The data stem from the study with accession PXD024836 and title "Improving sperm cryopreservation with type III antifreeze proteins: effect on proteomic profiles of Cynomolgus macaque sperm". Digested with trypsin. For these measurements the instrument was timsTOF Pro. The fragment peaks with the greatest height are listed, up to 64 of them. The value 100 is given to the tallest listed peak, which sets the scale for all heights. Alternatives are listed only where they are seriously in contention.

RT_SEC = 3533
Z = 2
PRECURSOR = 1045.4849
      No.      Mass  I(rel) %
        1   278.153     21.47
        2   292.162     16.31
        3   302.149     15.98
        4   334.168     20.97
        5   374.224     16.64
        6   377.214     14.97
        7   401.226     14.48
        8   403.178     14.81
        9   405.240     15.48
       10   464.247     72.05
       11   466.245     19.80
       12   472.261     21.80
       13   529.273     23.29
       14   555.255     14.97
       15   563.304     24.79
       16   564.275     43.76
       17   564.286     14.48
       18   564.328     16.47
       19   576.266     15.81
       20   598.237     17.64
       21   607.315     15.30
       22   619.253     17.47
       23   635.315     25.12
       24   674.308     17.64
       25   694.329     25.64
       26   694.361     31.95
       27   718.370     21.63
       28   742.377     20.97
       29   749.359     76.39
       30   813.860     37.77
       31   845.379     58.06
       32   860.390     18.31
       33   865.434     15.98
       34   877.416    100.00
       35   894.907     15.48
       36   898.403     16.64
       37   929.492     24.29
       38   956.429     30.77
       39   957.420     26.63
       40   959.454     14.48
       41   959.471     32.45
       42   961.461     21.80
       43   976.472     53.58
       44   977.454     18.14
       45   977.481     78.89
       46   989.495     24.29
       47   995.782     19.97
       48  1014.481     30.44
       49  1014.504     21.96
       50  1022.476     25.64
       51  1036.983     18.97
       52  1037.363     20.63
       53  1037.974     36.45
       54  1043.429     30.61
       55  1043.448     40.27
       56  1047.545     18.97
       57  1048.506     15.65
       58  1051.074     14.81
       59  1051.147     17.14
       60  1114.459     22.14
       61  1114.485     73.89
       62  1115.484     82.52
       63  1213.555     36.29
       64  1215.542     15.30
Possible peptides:
  GLMVYANQVASDM(+15.99)MVSVMK: 0.90
  GLMVYANQVASDMM(+15.99)VSVMK: 0.10
Positional isomers that this scan does not fully resolve.
Modifications: oxidation on M13 | Molecular formula: C88H148N22O28S4 | Theoretical neutral mass: 2088.9716 Da | Intensity explained: 48% | Measured neutral mass: 2088.955 Da
Fragment ions (top candidate):
278.15	y2
302.15	b3
377.21	y3
401.23	b4
464.25	y4
564.29	b5
635.32	b6
694.36	y6
749.36	b7
845.38	y15^2
860.39	b8-NH3
877.42	b8
894.91	y16^2
956.43	y8
959.47	b9-NH3
976.47	b9
1036.98	precursor-NH3^2
1043.45	y9
1047.55	b10
1114.49	y10
1115.48	y10 iso1
1213.56	y11